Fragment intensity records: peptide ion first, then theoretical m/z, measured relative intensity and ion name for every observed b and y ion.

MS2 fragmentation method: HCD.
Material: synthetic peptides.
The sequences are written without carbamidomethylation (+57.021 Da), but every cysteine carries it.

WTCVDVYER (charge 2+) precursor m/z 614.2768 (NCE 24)
peak 175.119 / 0.060 y(1)
peak 288.134 / 0.390 b(2)
peak 304.162 / 0.090 y(2)
peak 448.165 / 0.090 b(3)
peak 467.225 / 0.370 y(3)
peak 470.713 / 0.190 y(7)^2
peak 521.237 / 0.080 y(8)^2
peak 547.233 / 0.060 b(4)
peak 566.293 / 0.180 y(4)
peak 662.260 / 0.030 b(5)
peak 681.320 / 0.480 y(5)
peak 761.329 / 0.010 b(6)
peak 780.389 / 0.340 y(6)
peak 940.419 / 1.000 y(7)
peak 1041.467 / 0.330 y(8)

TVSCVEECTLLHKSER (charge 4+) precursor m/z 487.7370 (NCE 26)
peak 175.119 / 0.119 y(1)
peak 201.123 / 0.667 b(2)
peak 328.677 / 0.060 y(5)^2
peak 381.869 / 0.048 y(9)^3
peak 385.219 / 0.131 y(6)^2
peak 391.194 / 0.060 y(3)
peak 441.761 / 0.179 y(7)^2
peak 448.186 / 0.202 b(4)
peak 492.285 / 0.417 y(8)^2
peak 519.289 / 0.060 y(4)
peak 547.254 / 0.179 b(5)
peak 548.929 / 0.048 b(14)^3
peak 554.264 / 0.179 y(13)^3
peak 572.301 / 0.964 y(9)^2
peak 583.275 / 0.440 y(14)^3
peak 636.822 / 1.000 y(10)^2
peak 656.347 / 0.214 y(5)
peak 676.297 / 0.048 b(6)
peak 701.343 / 0.940 y(11)^2
peak 750.877 / 0.988 y(12)^2
peak 769.432 / 0.119 y(6)

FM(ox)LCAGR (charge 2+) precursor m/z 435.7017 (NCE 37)
peak 175.119 / 0.180 y(1)
peak 232.140 / 0.090 y(2)
peak 295.111 / 0.130 b(2)
peak 303.178 / 0.210 y(3)
peak 463.208 / 0.600 y(4)
peak 576.292 / 1.000 y(5)
peak 723.328 / 0.050 y(6)

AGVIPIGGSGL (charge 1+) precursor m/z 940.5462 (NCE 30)
peak 189.123 / 0.010 y(2)
peak 228.134 / 0.170 b(3)
peak 276.155 / 0.020 y(3)
peak 341.218 / 0.060 b(4)
peak 390.198 / 0.110 y(5)
peak 438.271 / 0.100 b(5)
peak 503.282 / 0.030 y(6)
peak 551.355 / 0.030 b(6)
peak 600.335 / 1.000 y(7)
peak 608.377 / 0.020 b(7)
peak 665.398 / 0.020 b(8)
peak 713.419 / 0.070 y(8)
peak 752.430 / 0.020 b(9)

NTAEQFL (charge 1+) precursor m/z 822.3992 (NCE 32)
peak 132.102 / 0.210 y(1)
peak 216.098 / 1.000 b(2)
peak 279.170 / 0.140 y(2)
peak 287.135 / 0.260 b(3)
peak 407.229 / 0.070 y(3)
peak 416.178 / 0.430 b(4)
peak 544.236 / 0.120 b(5)
peak 691.305 / 0.110 b(6)

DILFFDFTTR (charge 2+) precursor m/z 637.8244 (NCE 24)
peak 229.118 / 0.780 b(2)
peak 342.202 / 0.610 b(3)
peak 377.214 / 0.110 y(3)
peak 489.271 / 0.170 b(4)
peak 523.769 / 0.210 y(8)^2
peak 524.283 / 0.230 y(4)
peak 639.310 / 0.450 y(5)
peak 786.378 / 1.000 y(6)
peak 933.446 / 0.960 y(7)
peak 1046.531 / 0.670 y(8)

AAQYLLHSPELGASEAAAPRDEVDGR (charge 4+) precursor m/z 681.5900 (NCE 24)
peak 136.074 / 0.069 Y immonium
peak 143.081 / 0.103 b(2)
peak 232.140 / 0.172 y(2)
peak 271.140 / 0.172 b(3)
peak 434.203 / 0.069 b(4)
peak 472.233 / 0.069 y(8)^2
peak 507.752 / 0.103 y(9)^2
peak 538.601 / 0.069 y(16)^3
peak 543.270 / 0.207 y(10)^2
peak 547.287 / 0.069 b(5)
peak 555.783 / 0.138 b(10)^2
peak 578.789 / 0.345 y(11)^2
peak 612.325 / 0.103 b(11)^2
peak 613.966 / 0.069 y(18)^3
peak 640.835 / 0.172 b(12)^2
peak 643.310 / 0.276 y(12)^2
peak 676.354 / 0.241 b(13)^2
peak 686.826 / 0.621 y(13)^2
peak 688.663 / 0.103 y(20)^3
peak 722.345 / 0.276 y(14)^2
peak 726.358 / 0.172 y(21)^3
peak 750.856 / 1.000 y(15)^2
peak 764.052 / 0.172 y(22)^3
peak 784.391 / 0.034 b(15)^2
peak 797.430 / 0.034 b(7)
peak 807.398 / 0.276 y(16)^2
peak 818.407 / 0.517 y(23)^3
peak 819.910 / 0.034 b(16)^2
peak 855.428 / 0.207 b(17)^2
peak 861.093 / 0.241 y(24)^3
peak 871.919 / 0.034 y(17)^2
peak 884.462 / 0.069 b(8)
peak 920.445 / 0.172 y(18)^2
peak 963.961 / 0.069 y(19)^2
peak 1110.558 / 0.172 b(10)
peak 1223.642 / 0.034 b(11)

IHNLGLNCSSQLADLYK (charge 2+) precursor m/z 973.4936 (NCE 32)
peak 147.113 / 0.160 y(1)
peak 251.150 / 1.000 b(2)
peak 310.176 / 0.260 y(2)
peak 365.193 / 0.640 b(3)
peak 423.260 / 0.140 y(3)
peak 478.277 / 0.160 b(4)
peak 535.299 / 0.130 b(5)
peak 538.287 / 0.160 y(4)
peak 609.324 / 0.170 y(5)
peak 612.793 / 0.050 b(11)^2
peak 648.383 / 0.110 b(6)
peak 669.335 / 0.040 b(12)^2
peak 704.854 / 0.010 b(13)^2
peak 722.408 / 0.100 y(6)
peak 762.426 / 0.050 b(7)
peak 850.467 / 0.030 y(7)
peak 916.952 / 0.170 y(16)^2
peak 922.456 / 0.070 b(8)
peak 937.499 / 0.070 y(8)
peak 1009.488 / 0.030 b(9)
peak 1024.531 / 0.100 y(9)
peak 1096.520 / 0.030 b(10)
peak 1184.562 / 0.100 y(10)
peak 1224.579 / 0.060 b(11)
peak 1298.604 / 0.180 y(11)
peak 1337.663 / 0.030 b(12)
peak 1408.700 / 0.030 b(13)
peak 1411.689 / 0.070 y(12)
peak 1468.710 / 0.260 y(13)
peak 1523.727 / 0.070 b(14)
peak 1581.794 / 0.100 y(14)
peak 1636.811 / 0.030 b(15)
peak 1695.837 / 0.170 y(15)

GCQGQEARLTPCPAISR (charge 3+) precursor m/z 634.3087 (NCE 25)
peak 218.059 / 0.280 b(2)
peak 272.166 / 0.040 y(5)^2
peak 346.118 / 0.080 b(3)
peak 400.708 / 0.390 y(7)^2
peak 403.139 / 0.040 b(4)
peak 444.193 / 0.030 b(8)^2
peak 451.232 / 0.040 y(8)^2
peak 500.735 / 0.090 b(9)^2
peak 531.198 / 0.030 b(5)
peak 543.325 / 0.220 y(5)
peak 551.259 / 0.530 b(10)^2
peak 585.824 / 0.060 y(10)^2
peak 599.785 / 0.020 b(11)^2
peak 621.343 / 0.160 y(11)^2
peak 679.801 / 0.080 b(12)^2
peak 685.864 / 0.190 y(12)^2
peak 703.356 / 0.040 y(6)
peak 749.893 / 0.140 y(13)^2
peak 778.404 / 0.940 y(14)^2
peak 800.408 / 0.960 y(7)
peak 842.433 / 1.000 y(15)^2
peak 887.379 / 0.020 b(8)
peak 901.456 / 0.040 y(8)
peak 1000.463 / 0.030 b(9)
peak 1101.511 / 0.160 b(10)